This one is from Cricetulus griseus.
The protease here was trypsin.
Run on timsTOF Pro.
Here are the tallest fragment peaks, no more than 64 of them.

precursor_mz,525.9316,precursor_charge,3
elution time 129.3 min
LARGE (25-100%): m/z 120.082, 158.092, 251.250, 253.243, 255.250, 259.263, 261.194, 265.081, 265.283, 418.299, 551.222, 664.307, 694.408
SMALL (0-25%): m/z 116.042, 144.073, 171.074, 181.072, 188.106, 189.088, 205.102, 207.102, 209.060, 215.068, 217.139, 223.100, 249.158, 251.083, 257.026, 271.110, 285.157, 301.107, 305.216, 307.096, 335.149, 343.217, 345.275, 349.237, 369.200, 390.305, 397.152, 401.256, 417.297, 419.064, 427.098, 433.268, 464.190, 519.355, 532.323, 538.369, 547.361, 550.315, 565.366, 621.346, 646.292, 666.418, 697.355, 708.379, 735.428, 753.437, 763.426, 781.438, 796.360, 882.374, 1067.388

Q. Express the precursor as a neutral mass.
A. 1574.773 Da, from (m/z − 1.00728) × 3.

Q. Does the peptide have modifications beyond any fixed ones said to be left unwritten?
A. Yes, this peptide has a TMTpro tag on the N-terminus and carbamidomethylation on C9.

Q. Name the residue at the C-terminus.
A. Arginine, written R.

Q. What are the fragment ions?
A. y2 = 335.149; y3 = 464.190; y4 = 551.222; y5 = 664.307; y7 = 882.374; b1 = 418.299; b2 = 565.366; b3 = 694.408; b4 = 781.438; y1-17 = 158.092; y5-18 = 646.292; b2-18 = 547.361; b4-18 = 763.426; a1 = 390.305; a3 = 666.418; F immonium = 120.082; tag ion = 305.216

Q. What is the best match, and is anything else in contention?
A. [+304.2071]-LFESMLSEC[+57.0215]R (very high)

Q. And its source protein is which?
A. Signal recognition particle subunit SRP68 (Srp68, A0A9J7GBS4), residues 335 to 344; the same sequence is also encoded elsewhere (other genes: 3).

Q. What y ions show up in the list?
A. y2, y3, y4, y5 and y7.